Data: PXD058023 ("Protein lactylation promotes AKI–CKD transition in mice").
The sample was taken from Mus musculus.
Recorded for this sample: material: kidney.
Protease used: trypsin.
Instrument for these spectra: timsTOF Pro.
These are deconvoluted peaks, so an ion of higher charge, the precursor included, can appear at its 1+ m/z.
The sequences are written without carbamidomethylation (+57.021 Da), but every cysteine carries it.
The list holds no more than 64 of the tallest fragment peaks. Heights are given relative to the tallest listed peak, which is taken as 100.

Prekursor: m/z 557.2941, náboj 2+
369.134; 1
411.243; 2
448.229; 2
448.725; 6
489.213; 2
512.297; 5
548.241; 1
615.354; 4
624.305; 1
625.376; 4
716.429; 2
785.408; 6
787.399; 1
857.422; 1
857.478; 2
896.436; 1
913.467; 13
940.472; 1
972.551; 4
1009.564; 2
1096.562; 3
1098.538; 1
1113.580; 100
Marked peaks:
y3+ 411.243
y4+ 512.297
y5+ 625.376
y6+ 785.408
y7+ 913.467
b4+ 489.213
y7-NH3+ 896.436
y7-H2O++ 448.229
y7-NH3++ 448.725
precursor+ 1113.580
Top hit: SIQCLTVHR, 0.99
Theoretical neutral mass: 1112.5761 Da | Precursor error: -2.2 ppm | Matched intensity: 85% | From protein: WD repeat-containing protein 1 (Wdr1, O88342) | Neutral mass: 1112.574 Da | Order not fixed by the main ion series: S1-I2, V7-R9